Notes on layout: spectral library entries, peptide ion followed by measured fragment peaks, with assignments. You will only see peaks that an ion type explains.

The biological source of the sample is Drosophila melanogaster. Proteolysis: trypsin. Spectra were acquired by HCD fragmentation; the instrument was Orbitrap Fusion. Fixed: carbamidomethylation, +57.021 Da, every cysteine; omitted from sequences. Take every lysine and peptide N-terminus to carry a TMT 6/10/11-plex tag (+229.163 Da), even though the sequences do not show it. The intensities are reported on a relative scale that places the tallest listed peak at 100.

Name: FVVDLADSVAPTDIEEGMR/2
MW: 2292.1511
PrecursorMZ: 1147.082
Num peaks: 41
112.087 7 Imm-R-NH3
120.081 5 Imm-F
158.092 8 y1-NH3
175.119 23 y1
201.124 6 int(DL-CO)
229.118 5 int(DL)
230.170 69 intact tag
314.134 14 int(PTD)
346.154 9 y3-NH3
349.243 37 a1
363.180 36 y3
377.238 94 b1
399.223 8 int(VDLA)
427.218 6 int(PTDI)
448.312 23 a2
476.307 58 b2
492.224 24 y4
547.381 10 a3
575.375 30 b3
690.401 100 b4
734.349 74 y6
775.493 6 a5
803.486 25 b5
849.377 11 y7
874.523 16 b6
989.551 43 b7
1030.447 7 y9-NH3
1047.476 29 y9
1058.570 12 b8-H2O
1076.583 25 b8
1118.516 25 y10
1157.642 9 b9-H2O
1217.587 7 y11
1246.687 18 b10
1304.613 60 y12
1419.641 18 y13
1490.677 30 y14
1603.760 40 y15
1718.791 20 y16
1817.856 17 y17
1916.922 10 y18
How sure: very strong